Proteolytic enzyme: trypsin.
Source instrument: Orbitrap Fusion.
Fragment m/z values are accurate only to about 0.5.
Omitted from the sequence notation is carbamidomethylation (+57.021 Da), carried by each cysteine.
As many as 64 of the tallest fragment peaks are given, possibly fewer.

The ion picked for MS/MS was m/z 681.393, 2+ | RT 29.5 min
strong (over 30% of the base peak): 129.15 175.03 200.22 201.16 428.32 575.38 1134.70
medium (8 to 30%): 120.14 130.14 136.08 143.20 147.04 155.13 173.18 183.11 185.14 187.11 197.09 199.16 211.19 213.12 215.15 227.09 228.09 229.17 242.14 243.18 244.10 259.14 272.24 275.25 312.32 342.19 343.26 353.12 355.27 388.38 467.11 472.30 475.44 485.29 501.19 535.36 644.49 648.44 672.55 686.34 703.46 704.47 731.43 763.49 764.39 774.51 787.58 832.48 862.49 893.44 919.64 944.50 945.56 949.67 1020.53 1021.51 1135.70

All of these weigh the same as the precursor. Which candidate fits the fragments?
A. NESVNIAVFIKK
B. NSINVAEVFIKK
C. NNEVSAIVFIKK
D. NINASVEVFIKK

NINASVEVFIKK, candidate D. b and y ion matches: 7 for A, 6 for B, 5 for C and 12 for D.

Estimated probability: 99%
Peak assignments: 120.14 F immonium | 129.15 y1-H2O | 147.04 y1 | 200.22 a2 | 211.19 b2-NH3 | 228.09 b2 | 275.25 y2 | 342.19 b3 | 388.38 y3 | 472.30 a5 | 475.44 y8++ | 535.36 y4 | 672.55 p-H2O++ | 763.49 y6 | 764.39 y6 isotope | 862.49 y7 | 949.67 y8 | 1020.53 y9 | 1134.70 y10 | 1135.70 y10 isotope